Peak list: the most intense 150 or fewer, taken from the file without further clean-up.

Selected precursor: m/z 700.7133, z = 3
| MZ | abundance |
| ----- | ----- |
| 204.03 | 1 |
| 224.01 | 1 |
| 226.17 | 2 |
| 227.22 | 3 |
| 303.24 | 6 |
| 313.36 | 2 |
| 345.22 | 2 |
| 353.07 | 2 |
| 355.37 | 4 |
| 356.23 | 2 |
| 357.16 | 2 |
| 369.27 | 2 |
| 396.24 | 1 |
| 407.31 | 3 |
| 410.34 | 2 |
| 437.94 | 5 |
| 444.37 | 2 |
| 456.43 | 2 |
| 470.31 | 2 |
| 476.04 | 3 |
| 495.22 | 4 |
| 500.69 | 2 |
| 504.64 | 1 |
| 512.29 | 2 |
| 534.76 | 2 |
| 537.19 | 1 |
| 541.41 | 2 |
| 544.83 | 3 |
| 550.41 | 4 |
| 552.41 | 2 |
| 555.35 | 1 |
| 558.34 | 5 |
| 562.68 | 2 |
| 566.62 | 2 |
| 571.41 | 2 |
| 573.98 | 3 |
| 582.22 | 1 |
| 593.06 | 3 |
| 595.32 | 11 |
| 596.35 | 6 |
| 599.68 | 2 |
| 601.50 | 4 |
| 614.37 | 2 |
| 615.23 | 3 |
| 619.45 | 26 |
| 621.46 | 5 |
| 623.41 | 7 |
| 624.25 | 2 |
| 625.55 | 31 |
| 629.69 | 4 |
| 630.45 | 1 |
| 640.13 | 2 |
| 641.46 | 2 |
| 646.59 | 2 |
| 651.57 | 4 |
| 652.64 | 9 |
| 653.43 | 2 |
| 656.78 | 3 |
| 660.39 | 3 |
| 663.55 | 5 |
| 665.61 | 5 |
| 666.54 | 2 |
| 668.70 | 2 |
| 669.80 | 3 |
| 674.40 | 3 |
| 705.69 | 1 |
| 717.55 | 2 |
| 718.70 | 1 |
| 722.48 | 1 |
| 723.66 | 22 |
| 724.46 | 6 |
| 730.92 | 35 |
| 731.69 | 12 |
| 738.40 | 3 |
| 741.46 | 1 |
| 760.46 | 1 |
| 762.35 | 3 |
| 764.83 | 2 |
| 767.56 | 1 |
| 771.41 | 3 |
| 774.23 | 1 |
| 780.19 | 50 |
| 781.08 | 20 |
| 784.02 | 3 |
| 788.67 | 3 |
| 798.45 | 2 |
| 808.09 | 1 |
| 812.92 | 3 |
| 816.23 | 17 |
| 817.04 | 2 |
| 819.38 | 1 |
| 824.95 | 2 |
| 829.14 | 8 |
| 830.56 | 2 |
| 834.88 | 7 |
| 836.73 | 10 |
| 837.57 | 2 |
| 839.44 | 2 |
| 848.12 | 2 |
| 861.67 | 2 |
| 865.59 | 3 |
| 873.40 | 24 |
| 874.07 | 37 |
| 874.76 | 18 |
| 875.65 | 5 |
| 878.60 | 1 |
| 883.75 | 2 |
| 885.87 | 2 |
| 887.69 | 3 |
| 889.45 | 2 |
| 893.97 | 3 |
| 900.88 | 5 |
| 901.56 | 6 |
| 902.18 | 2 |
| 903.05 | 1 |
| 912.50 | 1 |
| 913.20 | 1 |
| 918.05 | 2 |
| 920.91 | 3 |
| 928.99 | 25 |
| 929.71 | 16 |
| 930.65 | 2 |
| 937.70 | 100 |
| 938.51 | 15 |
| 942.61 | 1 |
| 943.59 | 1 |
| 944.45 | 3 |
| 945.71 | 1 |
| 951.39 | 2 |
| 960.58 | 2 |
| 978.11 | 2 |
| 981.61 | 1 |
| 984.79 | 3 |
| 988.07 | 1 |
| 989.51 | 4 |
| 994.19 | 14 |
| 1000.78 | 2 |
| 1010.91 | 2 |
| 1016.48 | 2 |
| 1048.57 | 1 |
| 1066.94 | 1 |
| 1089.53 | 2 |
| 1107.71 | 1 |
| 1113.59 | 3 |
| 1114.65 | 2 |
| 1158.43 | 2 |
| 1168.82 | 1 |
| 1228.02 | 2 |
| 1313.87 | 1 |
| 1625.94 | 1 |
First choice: LIQDAVTGLTVN(deam)GQITGDKR (0.85); else LIQDAVTGLTVNGQ(deam)ITGDKR (0.05)
Same sequence; the site is what is uncertain.
Modified residues: deamidation on N12 | Molecular formula: C89H154N26O32 | Monoisotopic mass: 2099.1222 Da | Mass error: -2.0 ppm | Matched intensity: 45% | Bond coverage: 12 of 19 | Source protein: Inter-alpha-trypsin inhibitor heavy chain H3 (ITIH3, Q06033) | Protein positions: 679-698 | Precursor neutral mass: 2099.118 Da
Peak annotations for the leading candidate: 937.70 y18^2+; 780.19 y15^2+; 730.92 y14^2+; 625.55 y18^3+; 619.45 y18-H2O^3+; 873.40 y17^2+; 874.76 y8; 816.23 y16^2+; 994.19 y19^2+; 595.32 y11^2+; 623.41 b6-NH3; 303.24 y2; 875.65 y8 iso1; 558.34 y5-H2O; 355.37 b3; 989.51 y9; 544.83 y10^2+; 227.22 b2; 798.45 b8; 470.31 b4; 624.25 b6-NH3 iso1

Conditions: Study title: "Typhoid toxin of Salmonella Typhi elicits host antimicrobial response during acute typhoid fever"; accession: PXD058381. Biological source: Homo sapiens. Conditions of this sample: material: blood plasma, immunodepleted of 14 abundant proteins. Enzyme used for proteolysis: trypsin. Instrument: LTQ Orbitrap Elite (fragmentation by CID). The fragment scans are low resolution (about ±0.5 m/z).